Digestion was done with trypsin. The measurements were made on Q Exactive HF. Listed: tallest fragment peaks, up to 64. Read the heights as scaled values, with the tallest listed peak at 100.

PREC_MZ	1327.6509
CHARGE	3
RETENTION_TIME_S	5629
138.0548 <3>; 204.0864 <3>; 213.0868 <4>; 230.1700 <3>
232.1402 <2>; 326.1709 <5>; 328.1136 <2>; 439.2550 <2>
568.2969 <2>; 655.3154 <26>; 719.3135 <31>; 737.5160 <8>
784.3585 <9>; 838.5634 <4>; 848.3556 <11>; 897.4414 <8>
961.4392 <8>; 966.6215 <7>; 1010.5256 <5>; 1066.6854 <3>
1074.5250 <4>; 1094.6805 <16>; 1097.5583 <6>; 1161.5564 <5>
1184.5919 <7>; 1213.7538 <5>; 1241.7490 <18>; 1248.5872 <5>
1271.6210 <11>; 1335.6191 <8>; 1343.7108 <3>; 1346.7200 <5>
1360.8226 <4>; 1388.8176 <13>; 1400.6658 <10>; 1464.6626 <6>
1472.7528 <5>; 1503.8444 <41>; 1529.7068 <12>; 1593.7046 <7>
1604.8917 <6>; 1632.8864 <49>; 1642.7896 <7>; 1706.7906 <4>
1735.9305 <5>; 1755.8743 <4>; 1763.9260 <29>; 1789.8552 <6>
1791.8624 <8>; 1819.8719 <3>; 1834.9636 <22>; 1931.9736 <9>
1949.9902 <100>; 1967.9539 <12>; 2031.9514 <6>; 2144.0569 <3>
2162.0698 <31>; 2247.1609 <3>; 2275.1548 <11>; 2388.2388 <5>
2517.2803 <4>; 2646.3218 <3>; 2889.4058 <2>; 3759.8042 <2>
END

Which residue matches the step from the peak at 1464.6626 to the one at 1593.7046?
A gap of 129.0420 fits glutamate (E), residue mass 129.0426.

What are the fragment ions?
213.0868 [DP internal], 232.1402 [y2], 326.1709 [PDL internal], 328.1136 [DPD internal], 439.2550 [PDLL internal], 568.2969 [PDLLE internal], 655.3154 [y6-64], 719.3135 [y6], 737.5160 [b1], 784.3585 [y7-64], 838.5634 [b2], 848.3556 [y7], 897.4414 [y8-64], 961.4392 [y8], 966.6215 [b3], 1010.5256 [y9-64], 1066.6854 [a4], 1074.5250 [y9], 1094.6805 [b4], 1097.5583 [y10-64], 1161.5564 [y10], 1184.5919 [y11-64], 1213.7538 [a5], 1241.7490 [b5], 1248.5872 [y11], 1271.6210 [y12-64], 1335.6191 [y12], 1360.8226 [a6], 1388.8176 [b6], 1400.6658 [y13-64], 1464.6626 [y13], 1503.8444 [b7], 1529.7068 [y14-64], 1593.7046 [y14], 1604.8917 [a8], 1632.8864 [b8], 1642.7896 [y15-64], 1706.7906 [y15], 1735.9305 [a9], 1755.8743 [y16-64], 1763.9260 [b9], 1819.8719 [y16], 1834.9636 [b10], 1931.9736 [b11-18], 1949.9902 [b11], 1967.9539 [y18-64], 2031.9514 [y18], 2144.0569 [b13-18], 2162.0698 [b13], 2247.1609 [a14], 2275.1548 [b14], 2388.2388 [b15], 2517.2803 [b16], 2646.3218 [b17], 2889.4058 [b20-18]

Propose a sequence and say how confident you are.
1. (+304.21)-K(+304.21)TQQFFDEMADPDLLEESSSLLEPNEM(+15.99)GR, probability 0.99